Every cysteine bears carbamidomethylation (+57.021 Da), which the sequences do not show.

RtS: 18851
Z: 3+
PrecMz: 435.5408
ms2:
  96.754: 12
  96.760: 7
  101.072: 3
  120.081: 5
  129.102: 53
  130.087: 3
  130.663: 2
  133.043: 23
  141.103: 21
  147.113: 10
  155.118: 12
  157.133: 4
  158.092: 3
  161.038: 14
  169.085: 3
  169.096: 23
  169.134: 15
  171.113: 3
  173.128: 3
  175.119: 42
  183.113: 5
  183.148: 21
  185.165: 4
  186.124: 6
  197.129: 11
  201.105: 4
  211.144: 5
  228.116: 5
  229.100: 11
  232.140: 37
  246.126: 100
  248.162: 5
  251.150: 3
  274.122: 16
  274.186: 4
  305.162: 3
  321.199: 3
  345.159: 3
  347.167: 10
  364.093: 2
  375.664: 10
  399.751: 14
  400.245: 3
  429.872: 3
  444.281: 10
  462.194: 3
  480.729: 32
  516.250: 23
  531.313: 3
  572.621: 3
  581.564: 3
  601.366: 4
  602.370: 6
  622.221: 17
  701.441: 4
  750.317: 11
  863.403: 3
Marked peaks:
y1+: 175.119
y2+: 232.140
y3+: 347.167
y4+: 462.194
y5+: 622.221
y6+: 750.317
y6++: 375.664
y7+: 863.403
y8++: 480.729
y9++: 516.250
b2+: 274.122
b3+: 345.159
y1-NH3+: 158.092
a1+: 133.043
a2+: 246.126
int(AP-CO): 141.103
int(AP): 169.096
int(PI-CO): 183.148
int(PI): 211.144
Top hit: CIAPIKCDDGR - 0.99
PTMs: only the fixed ones
Formula: C52H89N17O18S2
Calculated monoisotopic mass: 1303.6013 Da
Precursor error: -0.6 ppm
Matched intensity: 60%
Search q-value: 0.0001
Protein: Uncharacterized protein (TRIADDRAFT_63428, B3SAR2)
Measured neutral mass: 1303.601 Da

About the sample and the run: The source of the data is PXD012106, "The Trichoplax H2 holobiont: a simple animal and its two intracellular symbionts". Organism: Trichoplax sp. H2. Conditions of this sample: material: whole animals. Proteins were subjected to digestion with trypsin. Spectra were acquired by HCD fragmentation; the instrument was Q Exactive.